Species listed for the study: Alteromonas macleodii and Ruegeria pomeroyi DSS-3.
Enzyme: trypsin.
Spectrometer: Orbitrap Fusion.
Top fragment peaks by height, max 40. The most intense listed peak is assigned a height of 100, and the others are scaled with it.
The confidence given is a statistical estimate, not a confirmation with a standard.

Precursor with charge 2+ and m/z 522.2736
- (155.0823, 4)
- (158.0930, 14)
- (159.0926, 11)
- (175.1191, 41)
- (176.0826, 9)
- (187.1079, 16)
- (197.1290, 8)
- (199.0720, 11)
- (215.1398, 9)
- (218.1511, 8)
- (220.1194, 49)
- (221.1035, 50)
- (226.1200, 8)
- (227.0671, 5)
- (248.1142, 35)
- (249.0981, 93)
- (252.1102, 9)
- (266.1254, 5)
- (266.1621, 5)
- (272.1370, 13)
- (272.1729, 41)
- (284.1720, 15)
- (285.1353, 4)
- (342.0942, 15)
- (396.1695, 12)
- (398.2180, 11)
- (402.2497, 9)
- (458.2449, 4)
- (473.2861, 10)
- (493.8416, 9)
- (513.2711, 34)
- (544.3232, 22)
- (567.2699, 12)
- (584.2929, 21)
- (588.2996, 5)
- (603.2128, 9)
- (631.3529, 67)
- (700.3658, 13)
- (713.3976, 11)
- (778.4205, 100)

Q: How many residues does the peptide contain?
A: It has 9 residues.

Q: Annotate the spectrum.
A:
m/z 175.1191: y1
m/z 402.2497: y3
m/z 473.2861: y4
m/z 544.3232: y5
m/z 631.3529: y6
m/z 778.4205: y7
m/z 458.2449: y8(2+)
m/z 266.1254: b2
m/z 158.0930: y1-NH3
m/z 272.1370: y2-NH3
m/z 248.1142: b2-H2O
m/z 249.0981: b2-NH3
m/z 396.1695: b3-NH3
m/z 513.2711: p-H2O(2+)
m/z 285.1353: int. HF

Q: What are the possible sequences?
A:
1. QHFSAAINR | 0.99

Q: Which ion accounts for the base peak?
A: The ion at m/z 778.4205 is y7, corresponding to the last 7 residues (FSAAINR), charge 1+.